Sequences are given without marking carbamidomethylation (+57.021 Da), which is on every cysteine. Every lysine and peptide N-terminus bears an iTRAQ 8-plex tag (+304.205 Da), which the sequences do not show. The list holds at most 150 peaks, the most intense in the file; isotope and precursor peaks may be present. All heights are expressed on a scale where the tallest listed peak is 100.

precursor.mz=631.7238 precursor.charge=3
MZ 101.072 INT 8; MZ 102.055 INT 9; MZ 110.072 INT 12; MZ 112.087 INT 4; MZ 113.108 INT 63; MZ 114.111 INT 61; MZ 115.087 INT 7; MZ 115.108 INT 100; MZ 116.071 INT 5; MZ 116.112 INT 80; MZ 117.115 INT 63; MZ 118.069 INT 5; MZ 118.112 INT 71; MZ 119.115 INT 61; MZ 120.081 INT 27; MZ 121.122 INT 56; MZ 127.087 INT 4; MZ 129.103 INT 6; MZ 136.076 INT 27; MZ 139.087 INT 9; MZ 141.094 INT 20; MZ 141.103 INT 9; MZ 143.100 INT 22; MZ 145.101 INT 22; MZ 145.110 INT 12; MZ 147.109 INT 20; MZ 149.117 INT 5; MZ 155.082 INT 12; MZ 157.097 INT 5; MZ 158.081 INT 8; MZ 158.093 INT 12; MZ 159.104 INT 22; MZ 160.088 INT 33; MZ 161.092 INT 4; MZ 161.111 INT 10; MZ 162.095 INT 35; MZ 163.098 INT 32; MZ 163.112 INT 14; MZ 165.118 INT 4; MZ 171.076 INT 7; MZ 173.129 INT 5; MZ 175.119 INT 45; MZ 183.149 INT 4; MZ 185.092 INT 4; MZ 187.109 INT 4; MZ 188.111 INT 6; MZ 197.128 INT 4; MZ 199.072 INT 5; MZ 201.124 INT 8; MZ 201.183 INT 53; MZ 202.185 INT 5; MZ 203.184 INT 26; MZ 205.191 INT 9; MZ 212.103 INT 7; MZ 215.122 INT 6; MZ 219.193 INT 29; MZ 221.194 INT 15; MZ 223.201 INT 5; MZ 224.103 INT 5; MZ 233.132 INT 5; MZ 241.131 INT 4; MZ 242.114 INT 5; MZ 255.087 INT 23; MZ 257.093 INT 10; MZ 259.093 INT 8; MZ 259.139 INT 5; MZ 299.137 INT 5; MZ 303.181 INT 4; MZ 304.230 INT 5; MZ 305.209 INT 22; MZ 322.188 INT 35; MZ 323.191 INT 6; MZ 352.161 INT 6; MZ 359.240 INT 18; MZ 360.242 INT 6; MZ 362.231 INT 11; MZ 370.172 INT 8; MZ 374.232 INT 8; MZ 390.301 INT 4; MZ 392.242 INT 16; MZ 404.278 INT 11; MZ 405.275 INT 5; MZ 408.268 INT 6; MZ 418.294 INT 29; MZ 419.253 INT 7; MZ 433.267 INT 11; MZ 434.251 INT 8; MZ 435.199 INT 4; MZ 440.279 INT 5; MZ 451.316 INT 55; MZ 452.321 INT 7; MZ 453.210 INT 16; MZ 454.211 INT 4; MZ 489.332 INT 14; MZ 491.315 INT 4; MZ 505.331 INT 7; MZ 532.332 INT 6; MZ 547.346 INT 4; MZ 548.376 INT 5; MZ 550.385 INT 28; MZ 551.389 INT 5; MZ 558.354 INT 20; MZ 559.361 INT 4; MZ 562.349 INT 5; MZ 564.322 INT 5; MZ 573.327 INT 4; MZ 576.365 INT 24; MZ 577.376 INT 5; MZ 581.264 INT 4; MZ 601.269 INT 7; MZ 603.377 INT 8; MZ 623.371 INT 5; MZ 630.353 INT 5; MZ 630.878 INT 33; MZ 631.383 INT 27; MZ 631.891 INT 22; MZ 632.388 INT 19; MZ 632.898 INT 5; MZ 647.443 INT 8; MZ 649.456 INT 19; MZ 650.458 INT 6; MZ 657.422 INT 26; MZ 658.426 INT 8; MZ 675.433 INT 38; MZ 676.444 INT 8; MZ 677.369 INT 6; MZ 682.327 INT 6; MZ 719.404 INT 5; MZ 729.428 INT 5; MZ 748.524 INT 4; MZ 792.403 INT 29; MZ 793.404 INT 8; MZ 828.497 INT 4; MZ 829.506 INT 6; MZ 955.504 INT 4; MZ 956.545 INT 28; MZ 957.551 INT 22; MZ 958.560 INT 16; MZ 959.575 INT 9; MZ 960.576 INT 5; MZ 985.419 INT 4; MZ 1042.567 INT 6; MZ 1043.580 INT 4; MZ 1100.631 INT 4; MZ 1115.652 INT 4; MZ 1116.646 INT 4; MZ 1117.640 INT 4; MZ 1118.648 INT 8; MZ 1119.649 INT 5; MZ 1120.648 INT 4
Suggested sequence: LASVPGSQTVVVK - 0.99
Modifications: only the fixed ones
Bond coverage: 9 of 12
From protein: Podocalyxin (PODXL, O00592)
Protein positions: 399-411
Measured neutral mass: 1892.150 Da
Order taken from the database: P5-G6, S7-T9
Annotation:
m/z 115.108: reporter ion
m/z 116.112: reporter ion
m/z 118.112: reporter ion
m/z 117.115: reporter ion
m/z 113.108: reporter ion
m/z 114.111: reporter ion
m/z 119.115: reporter ion
m/z 121.122: reporter ion
m/z 451.316: y1
m/z 675.433: b4
m/z 418.294: b1
m/z 550.385: y2
m/z 657.422: b4-H2O
m/z 576.365: b3
m/z 558.354: b3-H2O
m/z 649.456: y3
m/z 489.332: b2
m/z 658.426: b4-H2O 13C
m/z 101.072: Q immonium
m/z 370.172: internal PGSQ
m/z 452.321: y1 13C
m/z 829.506: b6
m/z 650.458: y3 13C
m/z 242.114: internal PGS
m/z 548.376: a3
m/z 551.389: y2 13C
m/z 729.428: y12-H2O++
m/z 224.103: internal PGS-H2O
m/z 748.524: y4
m/z 390.301: a1
m/z 559.361: b3-H2O 13C
Likely also present: SLGDDISSETSGDFR/3 at m/z 630.64, with y1 175.119, y2 322.188, b2 505.331, b3 562.349, y5 581.264, b5 792.403, y9 985.419

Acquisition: The sample analysed here came from Homo sapiens. Sample details: material: uterosacral ligament connective tissue. The proteins underwent trypsin digestion. The instrument was Q Exactive.